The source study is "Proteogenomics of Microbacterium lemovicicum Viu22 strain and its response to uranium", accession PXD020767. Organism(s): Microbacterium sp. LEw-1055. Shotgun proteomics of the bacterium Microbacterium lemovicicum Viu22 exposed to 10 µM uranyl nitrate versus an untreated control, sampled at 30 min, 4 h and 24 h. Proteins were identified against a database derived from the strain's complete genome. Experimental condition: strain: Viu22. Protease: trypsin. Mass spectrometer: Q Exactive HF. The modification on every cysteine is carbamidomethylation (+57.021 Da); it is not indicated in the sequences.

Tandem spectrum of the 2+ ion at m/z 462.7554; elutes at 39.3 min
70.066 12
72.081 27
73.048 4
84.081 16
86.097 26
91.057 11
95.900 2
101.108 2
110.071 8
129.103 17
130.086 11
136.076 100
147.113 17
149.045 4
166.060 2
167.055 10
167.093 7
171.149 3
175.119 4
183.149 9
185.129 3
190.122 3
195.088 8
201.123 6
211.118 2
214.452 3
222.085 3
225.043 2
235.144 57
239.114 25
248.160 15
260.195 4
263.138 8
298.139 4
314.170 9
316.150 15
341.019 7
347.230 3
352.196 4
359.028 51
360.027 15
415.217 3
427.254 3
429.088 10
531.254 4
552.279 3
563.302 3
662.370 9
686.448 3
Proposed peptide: YVVTDVTK [0.98]
PTMs: none; Theoretical neutral mass: 923.4964 Da; Bond coverage: 5 of 7; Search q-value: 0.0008; Precursor neutral mass: 923.496 Da; Order not fixed by the main ion series: Y1-V2, T4-D5
Labelled peaks:
70.066 12 ?
72.081 27 imm. V
73.048 4 ?
84.081 16 imm. K-NH3
86.097 26 ?
91.057 11 ?
95.900 2 ?
101.108 2 imm. K
110.071 8 ?
129.103 17 y1-H2O
130.086 11 y1-NH3
136.076 100 imm. Y
147.113 17 y1
149.045 4 ?
166.060 2 ?
167.055 10 ?
167.093 7 ?
171.149 3 ?
175.119 4 ?
183.149 9 ?
185.129 3 ?
190.122 3 ?
195.088 8 ?
201.123 6 VT internal
211.118 2 ?
214.452 3 ?
222.085 3 ?
225.043 2 ?
235.144 57 a2
239.114 25 ?
248.160 15 y2
260.195 4 ?
263.138 8 b2
298.139 4 VTD-H2O internal
314.170 9 ?
316.150 15 VTD internal
341.019 7 ?
347.230 3 y3
352.196 4 ?
359.028 51 ?
360.027 15 ?
415.217 3 VVTD internal
427.254 3 ?
429.088 10 ?
531.254 4 ?
552.279 3 ?
563.302 3 y5
662.370 9 y6
686.448 3 ?